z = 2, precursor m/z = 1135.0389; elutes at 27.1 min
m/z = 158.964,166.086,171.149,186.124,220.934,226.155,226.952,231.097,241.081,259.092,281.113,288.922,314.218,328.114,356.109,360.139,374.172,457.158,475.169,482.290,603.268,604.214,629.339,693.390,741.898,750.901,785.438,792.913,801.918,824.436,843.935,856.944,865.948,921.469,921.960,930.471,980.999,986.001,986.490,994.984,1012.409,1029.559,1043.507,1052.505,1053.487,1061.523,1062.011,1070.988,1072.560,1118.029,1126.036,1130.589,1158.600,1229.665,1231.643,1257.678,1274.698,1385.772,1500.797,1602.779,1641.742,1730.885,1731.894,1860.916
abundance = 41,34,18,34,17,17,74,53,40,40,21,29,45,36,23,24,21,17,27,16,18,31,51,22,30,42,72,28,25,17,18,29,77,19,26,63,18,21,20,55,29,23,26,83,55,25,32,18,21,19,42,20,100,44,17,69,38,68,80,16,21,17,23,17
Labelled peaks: 166.086 = y1 +F, 281.113 = y2 +D, 1012.409 = y8, 1070.988 = y17(2+), 186.124 = b2 +KG, 314.218 = b3 +K, 629.339 = b5 +WE, 785.438 = b6 +R, 1029.559 = b8 +PF, 1158.600 = b9 +E, 1257.678 = b10 +V, 1385.772 = b11 +K, 693.390 = b11(2+), 1500.797 = b12 +D, 750.901 = b12(2+), 1730.885 = b14 +TE, 865.948 = b14(2+), 930.471 = b15(2+) +E, 994.984 = b16(2+) +E, 1052.505 = b17(2+) +D, 482.290 = b4-18, 741.898 = b12-18(2+), 792.913 = b13-17(2+), 856.944 = b14-18(2+), 921.469 = b15-18(2+), 921.960 = b15-17(2+), 986.001 = b16-18(2+), 986.490 = b16-17(2+), 1043.507 = b17-18(2+), 1126.036 = parent-18(2+), 231.097 = TE internal, 241.081 = EE-18 internal, 259.092 = EE internal, 360.139 = TEE internal, 374.172 = PFE internal, 475.169 = DTEE internal, 1731.894 = b14+i
Suggested sequence: KGKWERPFEVKDTEEEDF [0.99]
Modified residues: none | Molecular formula: C102H149N25O34 | Calculated monoisotopic mass: 2268.0699 Da | Precursor error: -2.9 ppm | Matched intensity: 67% | Bond coverage: 14 of 17 | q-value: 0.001 | Source protein: Alpha-1-antitrypsin (SERPINA1, P01009) | Taxon: Homo sapiens | Residues the ladder does not order: W4-E5, P7-F8, T13-E14

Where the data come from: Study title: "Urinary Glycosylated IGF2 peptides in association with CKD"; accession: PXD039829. The sample under study is from Homo sapiens. Conditions of this sample: material: urine; method: CE-MS/MS, Orbitrap Velos, positive mode, HCD. No protease was used to prepare these peptides.